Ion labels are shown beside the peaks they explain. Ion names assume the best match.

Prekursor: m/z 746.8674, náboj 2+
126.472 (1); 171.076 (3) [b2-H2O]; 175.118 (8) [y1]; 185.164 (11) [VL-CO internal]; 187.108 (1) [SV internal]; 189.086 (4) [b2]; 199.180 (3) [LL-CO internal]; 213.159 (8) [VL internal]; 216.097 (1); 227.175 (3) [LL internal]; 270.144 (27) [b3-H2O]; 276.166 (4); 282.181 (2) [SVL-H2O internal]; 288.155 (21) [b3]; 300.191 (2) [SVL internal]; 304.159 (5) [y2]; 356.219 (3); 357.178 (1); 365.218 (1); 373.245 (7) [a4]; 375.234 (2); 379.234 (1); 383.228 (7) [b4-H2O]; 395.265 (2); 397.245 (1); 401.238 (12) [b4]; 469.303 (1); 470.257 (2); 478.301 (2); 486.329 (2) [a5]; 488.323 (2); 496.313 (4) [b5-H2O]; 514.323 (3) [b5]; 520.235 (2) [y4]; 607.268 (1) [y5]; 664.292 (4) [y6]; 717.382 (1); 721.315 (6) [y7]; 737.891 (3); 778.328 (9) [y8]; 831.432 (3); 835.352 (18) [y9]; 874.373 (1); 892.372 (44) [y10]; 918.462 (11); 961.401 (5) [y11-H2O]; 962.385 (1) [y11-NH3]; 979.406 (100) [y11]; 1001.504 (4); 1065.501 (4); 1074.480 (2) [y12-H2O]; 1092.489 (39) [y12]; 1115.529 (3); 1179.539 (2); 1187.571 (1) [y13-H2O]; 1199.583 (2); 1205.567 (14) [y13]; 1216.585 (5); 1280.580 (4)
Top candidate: TSVLLSGGGGGSSEER
P(correct): 0.99
Chemical formula: C59H101N19O26; Calculated monoisotopic mass: 1491.7165 Da; Precursor mass error: +2.5 ppm; Share of listed intensity explained: 85%; Bond coverage: 13 of 15; Protein: UDENN domain-containing protein (SMACR_09128, A0A8S8ZGG5); Location: 675-690; Protein's organism: Sordaria macrospora; Observed mass: 1491.720 Da; Residues whose order the peaks leave open: T1-S2, S13-E14

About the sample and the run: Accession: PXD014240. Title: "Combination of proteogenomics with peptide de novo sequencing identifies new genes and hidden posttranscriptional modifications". Source organism: Sordaria macrospora. Experimental condition: strain: R19027 (wild type); genotype: wild type; genome: PRJNA391581; material: mycelium; time: 7 days; medium: BMM liquid medium; method: trypsin digestion, pH 8. Cleaved with trypsin.